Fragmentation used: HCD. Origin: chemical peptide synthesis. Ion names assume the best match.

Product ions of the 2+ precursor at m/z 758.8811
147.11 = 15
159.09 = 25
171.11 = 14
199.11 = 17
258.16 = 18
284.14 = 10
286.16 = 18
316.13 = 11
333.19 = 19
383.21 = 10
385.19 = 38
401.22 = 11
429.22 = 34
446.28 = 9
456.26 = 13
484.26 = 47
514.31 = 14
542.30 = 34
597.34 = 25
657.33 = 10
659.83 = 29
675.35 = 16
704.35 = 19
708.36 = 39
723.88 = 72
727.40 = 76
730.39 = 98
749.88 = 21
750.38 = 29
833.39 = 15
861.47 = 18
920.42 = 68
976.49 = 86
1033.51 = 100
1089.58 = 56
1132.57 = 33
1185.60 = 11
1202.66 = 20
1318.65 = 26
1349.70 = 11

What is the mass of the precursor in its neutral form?
First m/z − 1.00728, then × 2: 1515.748 Da.

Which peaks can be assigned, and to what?
1033.51 (y9) | 920.42 (y8) | 484.26 (b4) | 708.36 (y12^2+) | 385.19 (b3) | 1132.57 (y10) | 750.38 (p-H2O^2+ M+1) | 659.83 (y11^2+) | 1318.65 (y11) | 597.34 (b5) | 159.09 (imm W) | 749.88 (p-H2O^2+) | 704.35 (y6) | 258.16 (int. WV-CO) | 286.16 (int. WV) | 199.11 (b2) | 147.11 (y1) | 833.39 (y7) | 171.11 (a2) | 456.26 (a4) | 383.21 (int. PWV) | 284.14 (int. PW)

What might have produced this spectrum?
TPWVLSEAEDLEK, secure

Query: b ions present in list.
b2, b3, b4 and b5.

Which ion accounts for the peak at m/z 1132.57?
Peak at m/z 1132.57, assigned y10: the last 10 residues (VLSEAEDLEK), charge 1+.